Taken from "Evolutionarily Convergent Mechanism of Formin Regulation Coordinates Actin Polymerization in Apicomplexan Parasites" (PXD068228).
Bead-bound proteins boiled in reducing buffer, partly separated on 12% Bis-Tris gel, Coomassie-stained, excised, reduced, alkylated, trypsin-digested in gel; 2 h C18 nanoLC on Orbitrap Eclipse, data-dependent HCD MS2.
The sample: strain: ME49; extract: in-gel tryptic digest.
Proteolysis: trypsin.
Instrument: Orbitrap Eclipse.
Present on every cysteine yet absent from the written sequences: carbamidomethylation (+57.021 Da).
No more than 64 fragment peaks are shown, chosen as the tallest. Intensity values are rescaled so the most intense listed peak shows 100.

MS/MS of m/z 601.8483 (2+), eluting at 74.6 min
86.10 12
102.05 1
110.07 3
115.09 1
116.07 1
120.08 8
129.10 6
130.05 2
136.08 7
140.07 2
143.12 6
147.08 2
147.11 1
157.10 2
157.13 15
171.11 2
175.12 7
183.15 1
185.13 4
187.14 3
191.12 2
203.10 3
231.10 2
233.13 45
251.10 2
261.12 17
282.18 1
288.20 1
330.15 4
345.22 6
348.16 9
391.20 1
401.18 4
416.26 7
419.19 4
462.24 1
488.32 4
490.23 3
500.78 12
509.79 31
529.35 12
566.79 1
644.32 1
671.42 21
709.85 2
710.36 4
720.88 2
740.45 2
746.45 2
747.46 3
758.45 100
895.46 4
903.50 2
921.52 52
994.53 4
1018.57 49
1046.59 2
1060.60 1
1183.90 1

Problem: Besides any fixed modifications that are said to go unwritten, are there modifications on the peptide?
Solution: Modifications to report: none.

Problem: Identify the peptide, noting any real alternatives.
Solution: ALPYSAALAGIR (0.99)

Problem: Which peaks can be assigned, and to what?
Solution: 86.10 -> immonium L/I, 136.08 -> immonium Y, 143.12 -> int(GI-CO), 157.13 -> a2, 171.11 -> int(GI), 175.12 -> y1, 185.13 -> b2, 233.13 -> int(PY-CO), 251.10 -> int(YS), 261.12 -> int(PY), 282.18 -> b3, 288.20 -> y2, 330.15 -> int(PYS-H2O), 345.22 -> y3, 348.16 -> int(PYS), 416.26 -> y4, 419.19 -> int(PYSA), 490.23 -> int(PYSAA), 500.78 -> y10-H2O^2, 509.79 -> y10^2, 529.35 -> y5, 671.42 -> y7, 740.45 -> y8-H2O, 758.45 -> y8, 903.50 -> y9-H2O, 921.52 -> y9, 1018.57 -> y10

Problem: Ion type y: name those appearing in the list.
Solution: y1, y2, y3, y4, y5, y7, y8, y9 and y10.